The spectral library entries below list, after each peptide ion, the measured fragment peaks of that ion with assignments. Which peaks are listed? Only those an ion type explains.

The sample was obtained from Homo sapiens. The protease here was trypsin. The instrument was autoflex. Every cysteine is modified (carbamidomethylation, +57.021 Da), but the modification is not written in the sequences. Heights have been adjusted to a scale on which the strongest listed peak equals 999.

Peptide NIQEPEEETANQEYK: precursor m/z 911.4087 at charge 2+
200.139 104 a2
227.100 22 internal-EP
228.130 90 b2
258.109 158 internal-QE
310.177 142 y2
353.177 28 internal-IQE-H2O
356.143 61 internal-EPE
356.189 307 b3
371.189 95 internal-IQE
421.205 23 y3-H2O
439.214 79 y3
457.237 185 a4
467.218 37 b4-H2O
468.204 52 b4-NH3
484.201 27 internal-QEPE
485.233 999 b4
489.180 24 internal-EEET
547.743 27 y9-NH3²⁺
567.276 80 y4
660.292 28 y11-H2O²⁺
669.292 233 y11²⁺
681.316 178 y5
711.343 23 b6
733.811 55 y12²⁺
734.310 80 y12²⁺+i
734.329 41 y6-H2O
752.353 195 y6
788.838 178 y13-H2O²⁺
789.342 274 y13-NH3²⁺
797.843 442 y13²⁺
836.388 24 y7-NH3
840.378 102 b7
853.401 150 y7
902.389 29 p-H2O²⁺
902.902 224 p-NH3²⁺
982.439 135 y8
1070.456 55 b9
1111.493 89 y9
1240.538 63 y10
1320.568 36 y11-NH3
1337.585 721 y11
1466.613 88 y12
1594.705 22 y13
Certainty: 99%

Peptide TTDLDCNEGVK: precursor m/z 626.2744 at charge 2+
300.118 230 b3-H2O
432.243 64 y4
467.717 90 y8²⁺
575.759 87 y10²⁺
617.278 67 p-H2O²⁺
706.271 46 b6
706.311 214 y6
821.342 916 y7
934.429 330 y8
1049.458 999 y9
1150.501 181 y10
Certainty: 99%

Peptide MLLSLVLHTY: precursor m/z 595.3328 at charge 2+
217.136 164 a2
245.131 448 b2
283.130 146 y2
350.216 164 internal-VLH
413.271 53 internal-LSLV
420.185 727 y3
427.243 90 b4-H2O
445.240 101 b4
463.300 216 internal-LVLH
515.258 245 y4-H2O
533.270 999 y4
586.338 104 p-H2O²⁺
614.334 113 y5-H2O
632.338 941 y5
727.411 288 y6-H2O
745.419 350 y6
814.444 495 y7-H2O
832.454 970 y7
927.530 333 y8-H2O
945.532 645 y8
1058.629 82 y9
Certainty: 99%

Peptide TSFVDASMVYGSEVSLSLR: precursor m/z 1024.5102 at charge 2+
336.151 657 b3
375.232 309 y3
435.230 358 b4
550.245 617 b5
662.324 315 y12-NH3²⁺
674.417 510 y6
690.308 584 b7-H2O
803.455 623 y7
821.358 327 b8-H2O
856.935 486 y16²⁺
920.416 966 b9-H2O
938.421 999 b9
947.517 917 y9
1110.589 486 y10
1473.673 318 b14
Certainty: 99%

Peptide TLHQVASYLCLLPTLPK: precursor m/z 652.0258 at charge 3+
226.155 212 y2-H2O
352.197 327 b3
409.243 220 internal-PTLP
436.231 172 internal-HQVA
471.279 153 y8²⁺
537.340 138 y5-H2O
550.268 162 internal-YLCL
555.345 999 y5
579.323 147 b5
650.355 262 b6
650.421 172 y6-H2O
668.433 995 y6
719.380 668 b7-H2O
720.365 262 b7-NH3
737.387 562 b7
781.516 384 y7
883.438 162 b8-NH3
900.457 248 b8
901.461 271 b8+i
902.470 273 b8+2i
941.552 680 y8
996.507 138 b9-NH3
1013.541 460 b9
1173.569 180 b10
Certainty: 99%

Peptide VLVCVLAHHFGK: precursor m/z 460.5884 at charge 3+
232.110 223 internal-VC-CO
260.106 258 internal-VC
275.123 84 internal-HH
346.159 206 internal-AHH
351.200 170 y3
359.171 162 internal-VCV
444.226 167 internal-CVLA
488.264 112 y4
526.262 79 y9-NH3²⁺
534.771 724 y9²⁺
575.804 79 y10-NH3²⁺
584.304 670 y10²⁺
625.314 99 y5
640.851 562 y11²⁺
679.339 55 y6-NH3
696.358 943 y6
792.428 46 y7-NH3
809.440 999 y7
908.508 742 y8
1051.506 65 y9-NH3
1068.540 377 y9
Certainty: 99%